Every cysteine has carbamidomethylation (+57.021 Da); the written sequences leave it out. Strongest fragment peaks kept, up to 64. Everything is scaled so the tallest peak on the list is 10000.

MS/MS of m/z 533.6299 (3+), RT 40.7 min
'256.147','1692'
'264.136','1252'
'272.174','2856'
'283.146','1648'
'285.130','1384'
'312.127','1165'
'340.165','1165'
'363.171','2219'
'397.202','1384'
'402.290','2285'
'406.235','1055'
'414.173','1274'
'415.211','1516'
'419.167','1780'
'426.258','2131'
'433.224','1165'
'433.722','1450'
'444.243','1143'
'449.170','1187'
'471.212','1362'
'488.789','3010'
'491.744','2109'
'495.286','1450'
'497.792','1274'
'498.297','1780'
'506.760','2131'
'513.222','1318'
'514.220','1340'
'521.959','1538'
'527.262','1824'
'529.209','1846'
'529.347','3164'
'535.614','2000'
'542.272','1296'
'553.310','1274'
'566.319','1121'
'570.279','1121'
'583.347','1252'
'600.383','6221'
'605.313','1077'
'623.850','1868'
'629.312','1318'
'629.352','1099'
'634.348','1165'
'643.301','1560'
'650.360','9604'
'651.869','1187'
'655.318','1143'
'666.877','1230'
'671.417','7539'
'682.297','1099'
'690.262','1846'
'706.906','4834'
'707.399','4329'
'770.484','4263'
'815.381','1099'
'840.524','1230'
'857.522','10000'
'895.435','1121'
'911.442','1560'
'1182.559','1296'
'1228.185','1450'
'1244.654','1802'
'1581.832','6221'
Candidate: WLGTFHSVAAQILR 99%
PTMs: none; Monoisotopic mass: 1597.8729 Da; Intensity explained: 41%; Bonds covered: 8 of 13; Taxon: Caulobacter vibrioides; Residues the ladder does not order: G3-F5, Q11-R14
Fragment matches:
  529.347 y4+
  600.383 y5+
  671.417 y6+
  770.484 y7+
  857.522 y8+
  497.792 y9++
  650.360 y12++
  706.906 y13++
  605.313 b5+
  415.211 b7++
  583.347 y5-NH3+
  488.789 y9-H2O++
  272.174 a2+

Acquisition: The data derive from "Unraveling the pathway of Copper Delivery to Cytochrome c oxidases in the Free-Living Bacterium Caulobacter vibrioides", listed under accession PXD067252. organism=Caulobacter vibrioides NA1000. Recorded for this sample: strain: NA1000; material: whole cells. The proteins had been digested by trypsin. The instrument in this experiment was timsTOF Pro.